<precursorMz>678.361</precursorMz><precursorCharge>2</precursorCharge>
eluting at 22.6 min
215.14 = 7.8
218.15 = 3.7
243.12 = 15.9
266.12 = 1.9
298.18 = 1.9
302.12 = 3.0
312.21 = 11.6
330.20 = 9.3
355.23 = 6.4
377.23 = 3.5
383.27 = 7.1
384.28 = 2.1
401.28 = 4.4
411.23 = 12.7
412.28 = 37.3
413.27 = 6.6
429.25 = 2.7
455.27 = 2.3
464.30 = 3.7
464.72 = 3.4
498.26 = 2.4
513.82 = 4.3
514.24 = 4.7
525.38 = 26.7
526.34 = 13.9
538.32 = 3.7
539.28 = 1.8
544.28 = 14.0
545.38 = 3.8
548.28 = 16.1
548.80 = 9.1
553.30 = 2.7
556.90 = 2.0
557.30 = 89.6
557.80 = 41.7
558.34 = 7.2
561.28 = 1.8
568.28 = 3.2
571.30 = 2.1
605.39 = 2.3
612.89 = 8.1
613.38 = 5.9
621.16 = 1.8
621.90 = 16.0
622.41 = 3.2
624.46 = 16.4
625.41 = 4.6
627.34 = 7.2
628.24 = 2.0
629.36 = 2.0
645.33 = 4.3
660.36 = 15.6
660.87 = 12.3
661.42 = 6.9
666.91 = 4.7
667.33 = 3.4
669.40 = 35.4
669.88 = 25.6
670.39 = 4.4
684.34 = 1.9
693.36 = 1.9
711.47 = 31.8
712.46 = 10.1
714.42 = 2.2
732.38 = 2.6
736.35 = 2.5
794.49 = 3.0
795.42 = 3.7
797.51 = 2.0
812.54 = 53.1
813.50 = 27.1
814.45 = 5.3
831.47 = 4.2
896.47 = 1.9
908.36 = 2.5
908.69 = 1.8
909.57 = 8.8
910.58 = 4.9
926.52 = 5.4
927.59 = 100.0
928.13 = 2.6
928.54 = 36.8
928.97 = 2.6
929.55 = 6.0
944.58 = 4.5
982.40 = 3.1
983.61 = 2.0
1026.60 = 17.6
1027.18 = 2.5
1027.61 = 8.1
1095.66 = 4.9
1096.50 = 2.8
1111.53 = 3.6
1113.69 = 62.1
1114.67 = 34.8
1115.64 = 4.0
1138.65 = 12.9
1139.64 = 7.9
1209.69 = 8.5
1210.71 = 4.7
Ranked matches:
1. LESVDTSVLGHAK (prob. 0.99)
Elemental formula: C58H98N16O21
Explained intensity: 67%
Neutral mass: 1354.707 Da
Annotation:
| m/z | ion |
|---|---|
| 215.14 | a2+ |
| 218.15 | y2+ |
| 243.12 | b2+ |
| 312.21 | b3-H2O+ |
| 330.20 | b3+ |
| 355.23 | y3+ |
| 401.28 | a4+ |
| 411.23 | b4-H2O+ |
| 412.28 | y4+ |
| 413.27 | y4+ isotope |
| 429.25 | b4+ |
| 513.82 | y10++ |
| 525.38 | y5+ |
| 544.28 | b5+ |
| 545.38 | b5+ isotope |
| 557.30 | y11++ |
| 612.89 | y12-H2O++ |
| 621.90 | y12++ |
| 624.46 | y6+ |
| 625.41 | y6+ isotope |
| 627.34 | b6-H2O+ |
| 628.24 | b6-H2O+ isotope |
| 645.33 | b6+ |
| 669.40 | precursor-H2O++ |
| 711.47 | y7+ |
| 712.46 | y7+ isotope |
| 714.42 | b7-H2O+ |
| 732.38 | b7+ |
| 794.49 | y8-H2O+ |
| 812.54 | y8+ |
| 831.47 | b8+ |
| 909.57 | y9-H2O+ |
| 926.52 | b9-H2O+ |
| 927.59 | y9+ |
| 944.58 | b9+ |
| 1026.60 | y10+ |
| 1095.66 | y11-H2O+ |
| 1096.50 | y11-H2O+ isotope |
| 1113.69 | y11+ |
| 1114.67 | y11+ isotope |
| 1138.65 | b11+ |
| 1139.64 | b11+ isotope |
| 1209.69 | b12+ |
| 1210.71 | b12+ isotope |

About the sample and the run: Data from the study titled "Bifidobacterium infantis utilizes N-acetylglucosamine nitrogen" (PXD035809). Organisms in this study: Bifidobacterium longum subsp. infantis and Bifidobacterium longum subsp. infantis ATCC 15697 = JCM 1222 = DSM 20088. Digest: trypsin. For these measurements the instrument was Orbitrap Fusion. MS2 resolution: low (0.5 m/z tolerance).